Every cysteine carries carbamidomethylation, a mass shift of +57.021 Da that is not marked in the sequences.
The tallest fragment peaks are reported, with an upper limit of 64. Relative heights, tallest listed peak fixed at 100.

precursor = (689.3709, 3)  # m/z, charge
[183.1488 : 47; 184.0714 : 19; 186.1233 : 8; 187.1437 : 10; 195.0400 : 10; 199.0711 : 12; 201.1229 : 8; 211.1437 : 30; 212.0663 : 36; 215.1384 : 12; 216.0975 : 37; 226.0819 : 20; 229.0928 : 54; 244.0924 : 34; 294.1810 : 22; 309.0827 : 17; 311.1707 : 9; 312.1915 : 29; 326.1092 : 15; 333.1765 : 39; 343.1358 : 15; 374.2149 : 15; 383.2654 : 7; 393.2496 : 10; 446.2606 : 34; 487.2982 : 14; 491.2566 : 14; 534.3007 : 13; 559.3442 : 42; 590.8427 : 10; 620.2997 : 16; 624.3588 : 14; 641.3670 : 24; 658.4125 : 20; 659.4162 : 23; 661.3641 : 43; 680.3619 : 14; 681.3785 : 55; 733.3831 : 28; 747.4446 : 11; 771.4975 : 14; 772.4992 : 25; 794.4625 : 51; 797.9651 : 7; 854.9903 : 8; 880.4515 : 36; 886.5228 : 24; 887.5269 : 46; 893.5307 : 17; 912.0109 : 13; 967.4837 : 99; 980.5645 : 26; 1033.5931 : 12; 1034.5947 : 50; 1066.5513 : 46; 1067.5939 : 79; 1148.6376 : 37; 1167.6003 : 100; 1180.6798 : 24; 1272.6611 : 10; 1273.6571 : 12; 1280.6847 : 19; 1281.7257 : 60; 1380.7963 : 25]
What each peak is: [(374.2149, "y4"), (487.2982, "y5 +L"), (624.3588, "y6 +H"), (681.3785, "y7 +G"), (794.4625, "y8 +I"), (893.5307, "y9 +V"), (980.5645, "y10 +S"), (1067.5939, "y11 +S"), (534.3007, "y11^2"), (1180.6798, "y12 +I"), (590.8427, "y12^2"), (1281.7257, "y13 +T"), (641.3670, "y13^2"), (1380.7963, "y14 +V"), (747.4446, "y15^2 +I"), (797.9651, "y16^2 +T"), (854.9903, "y18^2 +GG"), (912.0109, "y19^2 +N"), (244.0924, "b2 +NE"), (226.0819, "b2-H2O"), (216.0975, "a2"), (229.0928, "int NGG")]
Peptide call: NENGGTIVTISSVIGHLGAAR - high
Molecular formula: C87H148N28O30
Precursor error: -0.4 ppm
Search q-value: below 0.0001
Source protein: Short-chain dehydrogenase/reductase-like protein (CTHT_0004550, G0RXW7)
Protein positions: 208-228
Taxon: Chaetomium thermophilum
Order not shown by the fragments: N1-E2, G18-R21

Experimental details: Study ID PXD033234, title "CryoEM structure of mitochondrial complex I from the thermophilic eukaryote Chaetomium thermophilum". Sample: Thermochaetoides thermophila. Sample conditions: material: purified mitochondrial complex I. The proteins underwent trypsin digestion. Measured on Orbitrap Fusion Lumos (HCD).